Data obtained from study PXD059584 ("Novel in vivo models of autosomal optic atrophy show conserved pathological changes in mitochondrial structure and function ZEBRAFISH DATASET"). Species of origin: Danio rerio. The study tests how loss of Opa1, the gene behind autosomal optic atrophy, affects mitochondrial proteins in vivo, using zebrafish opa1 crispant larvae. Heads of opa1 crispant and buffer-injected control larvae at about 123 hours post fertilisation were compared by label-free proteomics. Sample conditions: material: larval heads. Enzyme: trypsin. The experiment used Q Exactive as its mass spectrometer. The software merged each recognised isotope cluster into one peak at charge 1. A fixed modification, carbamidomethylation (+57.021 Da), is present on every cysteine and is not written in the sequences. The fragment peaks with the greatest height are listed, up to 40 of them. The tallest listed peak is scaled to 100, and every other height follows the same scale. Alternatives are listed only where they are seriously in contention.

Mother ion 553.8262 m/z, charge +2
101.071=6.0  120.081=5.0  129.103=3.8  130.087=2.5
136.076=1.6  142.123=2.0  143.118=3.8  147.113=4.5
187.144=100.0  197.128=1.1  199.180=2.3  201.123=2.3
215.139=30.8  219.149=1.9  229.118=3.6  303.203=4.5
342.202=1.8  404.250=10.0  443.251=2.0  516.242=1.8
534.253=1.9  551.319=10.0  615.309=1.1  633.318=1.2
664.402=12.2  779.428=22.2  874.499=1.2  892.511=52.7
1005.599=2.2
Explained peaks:
- y1, 147.11
- y3, 303.20
- y4, 404.25
- y5, 551.32
- y6, 664.40
- y7, 779.43
- y8, 892.51
- y9, 1005.60
- b2, 215.14
- b4, 443.25
- y1-H2O, 129.10
- y1-NH3, 130.09
- y8-H2O, 874.50
- b2-H2O, 197.13
- a2, 187.14
- int LD-CO, 201.12
- int LD, 229.12
- int LLD, 342.20
- imm. F, 120.08
Possible peptides:
- TLLDIFTGVK	99%
Calculated monoisotopic mass: 1105.6383 Da | Precursor mass error: -0.4 ppm | Share of listed intensity explained: 92% | Bonds covered: 8 of 9 | Protein match: DNA ligase 3 isoform X1 (lig3, A0AC58JJX5) | Taxon: Danio rerio | Measured neutral mass: 1105.638 Da